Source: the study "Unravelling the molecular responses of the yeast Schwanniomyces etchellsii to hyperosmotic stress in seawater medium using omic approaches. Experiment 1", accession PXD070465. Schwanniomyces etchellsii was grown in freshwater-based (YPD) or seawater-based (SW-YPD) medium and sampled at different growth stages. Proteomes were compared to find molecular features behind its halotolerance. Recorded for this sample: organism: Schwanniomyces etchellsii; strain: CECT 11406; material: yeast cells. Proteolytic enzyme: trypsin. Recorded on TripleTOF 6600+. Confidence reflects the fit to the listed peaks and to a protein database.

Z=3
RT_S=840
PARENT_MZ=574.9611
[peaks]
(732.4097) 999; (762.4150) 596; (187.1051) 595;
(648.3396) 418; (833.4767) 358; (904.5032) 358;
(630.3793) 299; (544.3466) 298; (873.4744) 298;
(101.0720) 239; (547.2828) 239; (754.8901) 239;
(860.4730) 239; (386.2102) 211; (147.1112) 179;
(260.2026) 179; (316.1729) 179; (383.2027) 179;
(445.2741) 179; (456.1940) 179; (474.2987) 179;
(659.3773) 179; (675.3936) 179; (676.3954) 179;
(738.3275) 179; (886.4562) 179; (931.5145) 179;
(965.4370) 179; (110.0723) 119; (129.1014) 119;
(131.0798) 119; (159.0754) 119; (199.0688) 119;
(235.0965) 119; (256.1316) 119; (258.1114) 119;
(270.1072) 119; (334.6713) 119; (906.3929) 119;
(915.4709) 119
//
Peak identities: 187.1051 -> a2, 630.3793 -> y6, 873.4744 -> y8, 101.0720 -> immonium Q, 754.8901 -> y13^2, 147.1112 -> y1, 474.2987 -> y4, 965.4370 -> b8, 110.0723 -> immonium H, 129.1014 -> y1-18
Match: DVQQHEIDQGVEVVK
Match probability: 90%
Could also be: n/a
Modifications: none | Calculated monoisotopic mass: 1721.8584 Da | Precursor error: +1.8 ppm | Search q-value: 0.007